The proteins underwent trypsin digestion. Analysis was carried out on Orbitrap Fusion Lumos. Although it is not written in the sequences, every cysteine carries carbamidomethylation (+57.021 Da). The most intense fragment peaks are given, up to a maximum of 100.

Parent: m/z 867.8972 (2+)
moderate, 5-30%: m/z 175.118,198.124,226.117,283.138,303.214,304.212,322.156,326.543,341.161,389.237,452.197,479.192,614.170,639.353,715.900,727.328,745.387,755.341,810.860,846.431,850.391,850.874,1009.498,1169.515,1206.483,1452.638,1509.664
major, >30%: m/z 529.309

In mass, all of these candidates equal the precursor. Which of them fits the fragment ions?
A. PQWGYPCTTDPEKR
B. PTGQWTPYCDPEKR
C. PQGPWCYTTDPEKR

C, that is, PQGPWCYTTDPEKR.

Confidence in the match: confident
What each peak is:
175.118  y(1)
198.124  a(2)
226.117  b(2)
283.138  b(3)
303.214  y(2)
341.161  internal-GPW
529.309  y(4)
745.387  y(6)
755.341  y(12)^2
810.860  y(13)-NH3^2
846.431  y(7)
1009.498  y(8)
1169.515  y(9)
1206.483  b(10)
1452.638  y(11)
1509.664  y(12)